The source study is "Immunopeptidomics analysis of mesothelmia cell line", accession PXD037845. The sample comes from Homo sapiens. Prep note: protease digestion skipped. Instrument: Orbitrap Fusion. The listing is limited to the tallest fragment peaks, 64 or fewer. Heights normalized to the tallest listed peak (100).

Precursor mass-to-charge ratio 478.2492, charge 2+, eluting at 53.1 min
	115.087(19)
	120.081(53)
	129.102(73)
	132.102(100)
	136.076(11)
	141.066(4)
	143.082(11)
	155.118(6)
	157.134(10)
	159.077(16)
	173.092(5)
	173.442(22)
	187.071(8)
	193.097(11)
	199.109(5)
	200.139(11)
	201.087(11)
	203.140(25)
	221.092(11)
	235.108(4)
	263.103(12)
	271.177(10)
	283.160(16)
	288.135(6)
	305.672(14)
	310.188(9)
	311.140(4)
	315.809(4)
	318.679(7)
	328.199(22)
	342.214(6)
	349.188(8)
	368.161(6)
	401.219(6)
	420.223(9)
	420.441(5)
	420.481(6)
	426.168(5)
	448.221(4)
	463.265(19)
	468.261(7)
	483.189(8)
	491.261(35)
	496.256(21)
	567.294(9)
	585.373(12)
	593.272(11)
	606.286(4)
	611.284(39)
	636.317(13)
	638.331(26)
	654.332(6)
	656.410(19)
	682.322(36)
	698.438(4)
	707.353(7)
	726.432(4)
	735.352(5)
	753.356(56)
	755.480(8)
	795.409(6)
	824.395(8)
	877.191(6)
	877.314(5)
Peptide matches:
* AAKGYFDAL (99%)
Modifications: none; Elemental formula: C45H66N10O13; Precursor error: +2.9 ppm; Bonds covered: 7 of 8; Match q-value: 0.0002; Organism: Homo sapiens; Observed mass: 954.484 Da
What each peak is: a(2) 115.09 | F immonium 120.08 | y(1) 132.10 | Y immonium 136.08 | b(2) 143.08 | int. DA-CO 159.08 | int. DA 187.07 | int. GY-CO 193.10 | int. AK 200.14 | y(2) 203.14 | int. GY 221.09 | int. FD-CO 235.11 | int. FD 263.10 | b(3) 271.18 | b(4)-H2O 310.19 | int. YF 311.14 | b(4) 328.20 | int. KGY 349.19 | int. GYF 368.16 | int. AKGY 420.22 | int. YFD 426.17 | a(5) 463.27 | int. GYFD 483.19 | b(5) 491.26 | int. KGYF 496.26 | b(6) 638.33 | b(7)-H2O 735.35 | b(7) 753.36 | y(7)-H2O 795.41 | b(8) 824.40